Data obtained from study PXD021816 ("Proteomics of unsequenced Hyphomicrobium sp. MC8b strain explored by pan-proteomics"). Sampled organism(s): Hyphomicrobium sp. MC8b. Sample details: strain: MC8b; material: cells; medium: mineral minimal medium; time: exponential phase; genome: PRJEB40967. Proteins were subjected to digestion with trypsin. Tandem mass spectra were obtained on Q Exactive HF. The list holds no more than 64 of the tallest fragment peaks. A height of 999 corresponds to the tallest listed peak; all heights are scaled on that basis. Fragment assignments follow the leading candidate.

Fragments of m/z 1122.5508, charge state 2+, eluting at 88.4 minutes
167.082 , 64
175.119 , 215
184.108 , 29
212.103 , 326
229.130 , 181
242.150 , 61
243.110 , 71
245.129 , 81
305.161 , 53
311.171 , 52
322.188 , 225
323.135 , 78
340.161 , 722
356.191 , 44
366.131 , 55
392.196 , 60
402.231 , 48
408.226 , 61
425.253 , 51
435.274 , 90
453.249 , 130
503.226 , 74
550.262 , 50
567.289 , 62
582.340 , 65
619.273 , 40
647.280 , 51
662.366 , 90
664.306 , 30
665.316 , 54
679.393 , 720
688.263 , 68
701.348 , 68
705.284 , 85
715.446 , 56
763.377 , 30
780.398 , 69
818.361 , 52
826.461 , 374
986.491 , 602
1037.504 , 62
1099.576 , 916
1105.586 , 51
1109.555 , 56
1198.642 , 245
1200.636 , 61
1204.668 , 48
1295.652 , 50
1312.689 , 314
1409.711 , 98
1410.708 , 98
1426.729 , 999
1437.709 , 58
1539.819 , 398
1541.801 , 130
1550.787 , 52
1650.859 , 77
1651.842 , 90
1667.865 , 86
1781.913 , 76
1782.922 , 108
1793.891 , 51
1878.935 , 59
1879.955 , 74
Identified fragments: y1 +R 175.119; y2 +F 322.188; y3 +I 435.274; y4 +F 582.340; y5 +P 679.393; y6 +F 826.461; y12 1539.819; y13 +Q 1667.865; y14 +N 1781.913; b3 +SDY 366.131; b6 +PNQ 705.284; y2-NH3 305.161; y5-NH3 662.366; y13-NH3 1650.859; b6-NH3 688.263; int PNQ 340.161; int FPF 392.196; int FIF 408.226; int YPNQ 503.226; y14 iso1 1782.922
Candidate sequences: {"SDYPNQVNNVLC(+71.04)FPFIFR": "65%"}
Observed mass: 2243.087 Da